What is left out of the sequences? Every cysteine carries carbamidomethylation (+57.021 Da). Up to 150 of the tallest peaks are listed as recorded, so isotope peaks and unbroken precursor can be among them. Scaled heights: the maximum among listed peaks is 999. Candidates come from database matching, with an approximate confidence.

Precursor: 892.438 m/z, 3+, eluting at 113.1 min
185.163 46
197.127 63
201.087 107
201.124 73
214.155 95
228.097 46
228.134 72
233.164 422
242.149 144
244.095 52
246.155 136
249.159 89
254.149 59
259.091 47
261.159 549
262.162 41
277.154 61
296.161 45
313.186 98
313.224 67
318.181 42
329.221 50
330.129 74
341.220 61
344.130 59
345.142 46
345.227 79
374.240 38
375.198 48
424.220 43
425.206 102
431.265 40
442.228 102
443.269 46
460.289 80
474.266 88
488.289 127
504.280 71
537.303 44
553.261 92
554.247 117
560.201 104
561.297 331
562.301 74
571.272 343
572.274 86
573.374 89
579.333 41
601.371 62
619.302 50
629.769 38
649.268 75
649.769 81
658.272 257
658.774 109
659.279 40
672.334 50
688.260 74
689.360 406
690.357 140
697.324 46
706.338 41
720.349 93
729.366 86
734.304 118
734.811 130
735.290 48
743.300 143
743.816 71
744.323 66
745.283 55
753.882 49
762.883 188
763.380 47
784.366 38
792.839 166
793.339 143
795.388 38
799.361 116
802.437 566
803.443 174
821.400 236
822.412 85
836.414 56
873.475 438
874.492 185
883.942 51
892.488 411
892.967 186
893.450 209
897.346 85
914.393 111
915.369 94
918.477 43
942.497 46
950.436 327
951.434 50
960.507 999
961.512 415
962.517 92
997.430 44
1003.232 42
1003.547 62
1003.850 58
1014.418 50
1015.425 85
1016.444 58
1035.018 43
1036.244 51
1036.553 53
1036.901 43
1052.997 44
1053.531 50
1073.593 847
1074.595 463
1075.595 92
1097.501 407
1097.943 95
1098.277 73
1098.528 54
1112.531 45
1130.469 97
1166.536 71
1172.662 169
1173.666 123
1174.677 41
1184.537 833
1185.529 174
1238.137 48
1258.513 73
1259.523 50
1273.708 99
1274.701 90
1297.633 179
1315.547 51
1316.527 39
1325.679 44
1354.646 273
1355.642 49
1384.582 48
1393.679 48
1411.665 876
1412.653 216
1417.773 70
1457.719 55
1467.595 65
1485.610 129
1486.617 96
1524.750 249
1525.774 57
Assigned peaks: 246.155 -> y2, 345.227 -> y3, 474.266 -> y4, 561.297 -> y5, 689.360 -> y6, 802.437 -> y7, 873.475 -> y8, 960.507 -> y9, 1073.593 -> y10, 537.303 -> y10++, 1172.662 -> y11, 1273.708 -> y12, 1417.773 -> y14, 1052.997 -> y20++, 242.149 -> b2, 313.186 -> b3, 442.228 -> b4, 571.272 -> b5, 799.361 -> b7, 914.393 -> b8, 1015.425 -> b9, 1130.469 -> b10, 1258.513 -> b11, 1315.547 -> b12, 672.334 -> y6-NH3, 942.497 -> y9-H2O, 296.161 -> b3-NH3, 424.220 -> b4-H2O, 425.206 -> b4-NH3, 553.261 -> b5-H2O, 554.247 -> b5-NH3, 997.430 -> b9-H2O, 1485.610 -> b14-H2O, 214.155 -> a2, 201.087 -> int. AE, 201.124 -> int. TV, 259.091 -> int. EE, 330.129 -> int. AEE, 344.130 -> int. PMD, 345.142 -> int. TDQ, 560.201 -> int. PMDTD, 688.260 -> int. PMDTDQ, 562.301 -> y5 13C, 572.274 -> b5 13C, 690.357 -> y6 13C, 803.443 -> y7 13C, 961.512 -> y9 13C, 962.517 -> y9 13C2, 1074.595 -> y10 13C, 1075.595 -> y10 13C2, 1173.666 -> y11 13C, 1174.677 -> y11 13C2, 1259.523 -> b11 13C, 1274.701 -> y12 13C, 1486.617 -> b14-H2O 13C
Peptide: QLAEEPMDTDQGSTVLSAIQSEVAR
Assignment confidence: probable
Alternatives: n/a
PTMs: none
Share of listed intensity explained: 44%
Backbone bonds with an ion: 21 of 24
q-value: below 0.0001
Organism: Cricetulus griseus
Neutral mass: 2674.292 Da
Order taken from the database: Q1-L2, P6-M7, A24-R25
Probable co-eluting peptide: LFIGGLSFETTDESLR, charge 2, m/z 892.95; its peaks: 261.159 -> b2, 374.240 -> b3, 431.265 -> b4, 488.289 -> b5, 504.280 -> y4, 601.371 -> b6, 619.302 -> y5, 720.349 -> y6, 821.400 -> y7, 950.436 -> y8, 1097.501 -> y9, 1184.537 -> y10, 1354.646 -> y12, 1411.665 -> y13, 1524.750 -> y14

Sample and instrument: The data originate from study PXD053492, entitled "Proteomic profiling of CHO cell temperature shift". The sample under study is from Cricetulus griseus. Sample details: strain: CHO-K1 (monoclonal antibody producing); material: cells; medium: SFM-II; treatment: temperature shift to 31 °C. Proteolytic enzyme: trypsin. Mass spectrometer Orbitrap Eclipse, fragmentation HCD.